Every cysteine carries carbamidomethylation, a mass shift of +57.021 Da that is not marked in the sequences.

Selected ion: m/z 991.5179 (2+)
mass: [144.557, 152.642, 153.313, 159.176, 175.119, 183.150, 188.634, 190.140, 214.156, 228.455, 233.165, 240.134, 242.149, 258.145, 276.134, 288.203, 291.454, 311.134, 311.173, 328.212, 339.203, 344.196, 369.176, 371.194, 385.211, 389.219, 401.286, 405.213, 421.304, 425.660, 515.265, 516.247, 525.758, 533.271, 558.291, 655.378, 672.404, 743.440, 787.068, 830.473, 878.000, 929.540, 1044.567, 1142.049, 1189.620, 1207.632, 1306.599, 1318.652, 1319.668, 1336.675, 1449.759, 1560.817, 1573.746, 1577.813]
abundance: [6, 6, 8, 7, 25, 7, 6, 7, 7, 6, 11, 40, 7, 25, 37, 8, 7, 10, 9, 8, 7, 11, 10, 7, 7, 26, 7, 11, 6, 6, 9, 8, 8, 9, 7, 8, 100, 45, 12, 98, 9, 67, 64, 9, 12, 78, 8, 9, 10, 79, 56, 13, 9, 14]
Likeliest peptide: GSIFQLEYDVSAPSSLLR - confident
Molecular formula: C89H140N22O29 | Precursor error: +2.8 ppm | Intensity explained: 80% | Backbone bonds with an ion: 13 of 17 | Protein's organism: Dicentrarchus labrax | Order taken from the database: G1-I3, P13-S15
What each peak is: y6 672.404, y8 830.473, y12 1336.675, y11 1207.632, y9 929.540, y10 1044.567, y13 1449.759, y7 743.440, b3-H2O 240.134, int(FQ) 276.134, int(IFQ) 389.219, y1 175.119, b3 258.145, y14 1577.813, y11-H2O 1189.620, b4 405.213, b5 533.271, b5-H2O 515.265, y12-H2O 1318.652, b5-NH3 516.247, y2 288.203, y6-NH3 655.378, int(QLE) 371.194, int(PSSL) 385.211, int(QL-CO) 214.156, int(QL) 242.149, y3 401.286

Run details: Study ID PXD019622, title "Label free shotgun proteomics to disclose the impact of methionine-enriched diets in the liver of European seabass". Species sampled: Dicentrarchus labrax. Experimental condition: material: liver; time: 85 days of feeding. Digestion of the proteins employed trypsin. MS instrument: Q Exactive.